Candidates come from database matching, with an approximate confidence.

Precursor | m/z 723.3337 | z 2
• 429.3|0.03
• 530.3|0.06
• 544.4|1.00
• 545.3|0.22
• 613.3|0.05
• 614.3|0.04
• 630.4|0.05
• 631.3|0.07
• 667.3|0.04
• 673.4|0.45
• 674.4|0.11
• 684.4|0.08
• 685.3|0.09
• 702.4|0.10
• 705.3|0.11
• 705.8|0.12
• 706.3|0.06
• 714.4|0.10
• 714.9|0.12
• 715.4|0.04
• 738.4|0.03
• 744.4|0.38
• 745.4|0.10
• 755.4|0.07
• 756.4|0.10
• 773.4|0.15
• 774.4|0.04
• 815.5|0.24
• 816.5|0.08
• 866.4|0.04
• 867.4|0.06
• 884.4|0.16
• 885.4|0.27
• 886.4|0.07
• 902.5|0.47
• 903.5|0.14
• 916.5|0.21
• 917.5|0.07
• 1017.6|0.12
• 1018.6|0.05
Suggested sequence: ADNQTTAAEPTNGR (confidence 0.99)
PTMs: none; Theoretical neutral mass: 1444.6542 Da; Precursor mass error: -1.0 ppm; Matched intensity: 88%; Bond coverage: 7 of 13; Species: Bifidobacterium longum
Fragment assignments: 530.3 b5, 544.4 y5, 545.3 y5 isotope, 613.3 b6-H2O, 630.4 y12++, 631.3 b6, 673.4 y6, 674.4 y6 isotope, 684.4 b7-H2O, 685.3 b7-NH3, 702.4 b7, 714.4 prec-H2O++, 744.4 y7, 745.4 y7 isotope, 755.4 b8-H2O, 756.4 b8-NH3, 773.4 b8, 774.4 b8 isotope, 815.5 y8, 816.5 y8 isotope, 884.4 b9-H2O, 885.4 b9-NH3, 886.4 b9-NH3 isotope, 902.5 b9, 903.5 b9 isotope, 916.5 y9, 917.5 y9 isotope, 1017.6 y10, 1018.6 y10 isotope

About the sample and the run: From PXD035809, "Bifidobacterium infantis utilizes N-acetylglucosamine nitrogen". Species in the dataset: Bifidobacterium longum subsp. infantis and Bifidobacterium longum subsp. infantis ATCC 15697 = JCM 1222 = DSM 20088. Mid-exponential cell pellets, PBS-washed, lysed in SDS and sonicated; S-Trap reduction, alkylation and trypsin digestion; ZipTip C18 cleanup; Easy-nLC 1000 nanoLC on Orbitrap Fusion, label-free, PEAKS search with 15N as a variable modification. Protease used: trypsin. The instrument was Orbitrap Fusion. Low-resolution MS/MS; allow 0.5 m/z on fragment masses.